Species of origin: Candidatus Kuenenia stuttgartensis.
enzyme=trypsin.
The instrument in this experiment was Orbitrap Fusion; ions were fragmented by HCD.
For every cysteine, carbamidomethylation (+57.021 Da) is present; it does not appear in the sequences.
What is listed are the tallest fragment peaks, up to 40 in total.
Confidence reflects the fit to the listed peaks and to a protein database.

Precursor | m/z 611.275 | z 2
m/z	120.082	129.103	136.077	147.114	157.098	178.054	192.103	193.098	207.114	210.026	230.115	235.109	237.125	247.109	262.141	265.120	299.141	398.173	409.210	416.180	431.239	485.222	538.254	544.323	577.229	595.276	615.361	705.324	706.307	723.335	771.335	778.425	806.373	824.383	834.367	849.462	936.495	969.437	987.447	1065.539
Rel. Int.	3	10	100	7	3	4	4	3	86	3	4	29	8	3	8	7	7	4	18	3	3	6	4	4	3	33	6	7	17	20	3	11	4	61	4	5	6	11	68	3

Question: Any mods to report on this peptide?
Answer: No, none to report.

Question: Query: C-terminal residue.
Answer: K, that is, lysine.

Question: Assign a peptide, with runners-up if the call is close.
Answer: AYYTQGEFDK
Probability: 99%

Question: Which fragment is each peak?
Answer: 120.082 Imm-F; 129.103 y1-18; 136.077 Imm-Y; 147.114 y1; 207.114 a2; 230.115 int(TQ); 235.109 b2; 237.125 int(YT-28); 247.109 int(YT-18); 262.141 y2; 265.120 int(YT); 398.173 b3; 409.210 y3; 416.180 int(TQGE); 485.222 y8-18(2+); 538.254 y4; 595.276 y5; 705.324 y6-18; 706.307 y6-17; 723.335 y6; 806.373 y7-18; 824.383 y7; 969.437 y8-18; 987.447 y8

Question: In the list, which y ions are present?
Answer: y1, y2, y3, y4, y5, y6, y7 and y8.

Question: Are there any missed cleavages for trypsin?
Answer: Zero.